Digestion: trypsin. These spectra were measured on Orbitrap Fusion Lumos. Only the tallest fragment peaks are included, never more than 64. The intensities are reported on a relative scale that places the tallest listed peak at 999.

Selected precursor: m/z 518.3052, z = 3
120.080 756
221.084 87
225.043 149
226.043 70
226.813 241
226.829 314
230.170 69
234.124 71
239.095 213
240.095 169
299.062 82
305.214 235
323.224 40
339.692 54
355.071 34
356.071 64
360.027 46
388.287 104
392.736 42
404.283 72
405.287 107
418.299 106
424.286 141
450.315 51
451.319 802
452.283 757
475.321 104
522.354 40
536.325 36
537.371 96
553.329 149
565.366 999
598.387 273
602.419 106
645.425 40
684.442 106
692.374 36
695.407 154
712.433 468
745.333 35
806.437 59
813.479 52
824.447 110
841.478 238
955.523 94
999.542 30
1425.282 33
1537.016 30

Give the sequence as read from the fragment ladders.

With a charge of 3+, the precursor at m/z 518.3052 amounts to 1551.894 Da as a neutral molecule.

b series, read from the N-terminus, beginning at a proton (1.007):
b1 452.283: +451.276 = F with the terminal +304.21
b2 565.366: +113.083 = L/I
b3 712.433: +147.067 = F
b4 841.478: +129.045 = E
b5 955.523: +114.045 = N
End of the b ladder to MH+ - H2O: 579.37 = a gap consistent with F + K(+304.21)

Reading, N- to C-terminus: (tmtpro)-FLFEN<gap 579.37> (unresolved stretches are given as masses). L = Leu or Ile.

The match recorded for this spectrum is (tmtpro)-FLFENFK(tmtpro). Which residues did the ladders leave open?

579.37: FK(tmtpro), 579.371 by calculation
Its calculated mass is 1551.895 Da, and the precursor gives 1551.894.

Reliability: almost certain, 99%
Annotation: b2 565.37; y1 451.32; b1 452.28; immonium F 120.08; b3 712.43; y2 598.39; b4 841.48; whole tag 305.21; y3-NH3 695.41; a1 424.29; y4-NH3 824.45; a3 684.44; a2 537.37; b5 955.52; a4 813.48